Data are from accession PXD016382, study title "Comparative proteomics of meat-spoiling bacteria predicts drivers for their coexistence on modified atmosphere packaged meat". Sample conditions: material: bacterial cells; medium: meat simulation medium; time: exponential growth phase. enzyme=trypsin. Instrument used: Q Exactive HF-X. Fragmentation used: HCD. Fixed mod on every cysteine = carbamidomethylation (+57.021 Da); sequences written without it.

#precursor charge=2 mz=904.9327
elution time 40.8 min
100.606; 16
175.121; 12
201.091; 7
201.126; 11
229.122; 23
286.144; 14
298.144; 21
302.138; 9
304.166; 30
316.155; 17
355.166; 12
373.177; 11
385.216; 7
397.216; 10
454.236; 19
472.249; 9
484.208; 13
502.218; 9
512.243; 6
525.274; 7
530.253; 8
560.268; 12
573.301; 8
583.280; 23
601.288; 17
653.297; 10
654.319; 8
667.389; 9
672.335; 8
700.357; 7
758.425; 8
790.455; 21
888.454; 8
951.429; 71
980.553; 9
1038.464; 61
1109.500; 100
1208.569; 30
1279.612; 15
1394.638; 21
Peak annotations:
ion	m/z
y1	175.121
y2	304.166
y5	653.297
y8	951.429
y9	1038.464
y10	1109.500
y11	1208.569
y12	1279.612
y13	1394.638
b2	229.122
b3	316.155
b5	530.253
b6	601.288
b7	700.357
b3-H2O	298.144
b4-H2O	397.216
b5-H2O	512.243
b6-H2O	583.280
a2	201.126
internal VDA	286.144
internal SVD	302.138
internal SVDA	373.177
internal VDAV	385.216
Ranking:
  VESVDAVASPSNSFDER [confident]
Modified residues: none | Formula: C75H117N21O31 | Calculated mass: 1807.8224 Da